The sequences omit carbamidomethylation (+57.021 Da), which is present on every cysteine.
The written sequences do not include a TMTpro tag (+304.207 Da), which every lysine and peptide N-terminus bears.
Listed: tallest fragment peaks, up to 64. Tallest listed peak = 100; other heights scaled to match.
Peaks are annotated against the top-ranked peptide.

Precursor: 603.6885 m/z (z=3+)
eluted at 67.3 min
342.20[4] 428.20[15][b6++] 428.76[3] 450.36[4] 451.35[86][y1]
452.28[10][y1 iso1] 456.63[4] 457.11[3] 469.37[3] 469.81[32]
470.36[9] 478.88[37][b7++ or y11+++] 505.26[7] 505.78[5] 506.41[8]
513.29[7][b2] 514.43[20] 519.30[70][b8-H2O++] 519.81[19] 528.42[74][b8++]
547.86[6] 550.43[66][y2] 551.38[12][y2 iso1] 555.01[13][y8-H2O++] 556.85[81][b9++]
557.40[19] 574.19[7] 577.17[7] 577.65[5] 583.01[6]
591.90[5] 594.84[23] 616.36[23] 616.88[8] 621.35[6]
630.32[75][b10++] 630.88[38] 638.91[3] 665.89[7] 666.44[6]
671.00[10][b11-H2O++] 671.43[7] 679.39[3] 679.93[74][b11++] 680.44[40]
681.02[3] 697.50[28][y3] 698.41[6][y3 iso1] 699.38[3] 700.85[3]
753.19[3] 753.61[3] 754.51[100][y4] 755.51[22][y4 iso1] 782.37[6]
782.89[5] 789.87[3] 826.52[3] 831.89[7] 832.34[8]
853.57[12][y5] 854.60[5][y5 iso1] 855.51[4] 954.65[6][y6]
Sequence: AHGLGDTVGFVK (99%)
Calculated mass: 1808.0442 Da; Mass error: -0.3 ppm; Matched intensity: 68%; Cleavages seen: 7 of 11; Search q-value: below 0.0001; Protein: Dihydrolipoyl dehydrogenase (KY5_0322, A0A291Q0T0); Taxon: Streptomyces formicae; Precursor neutral mass: 1808.044 Da

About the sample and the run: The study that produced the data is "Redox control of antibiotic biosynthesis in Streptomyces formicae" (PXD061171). Derived from Streptomyces formicae. The sample: material: whole-cell biomass; medium: SFM agar; time: 5 days growth. The protein sample was treated with trypsin for digestion. Peptides were fragmented with CID and the spectra were recorded on Orbitrap Eclipse. The fragment scans are low resolution (about ±0.5 m/z).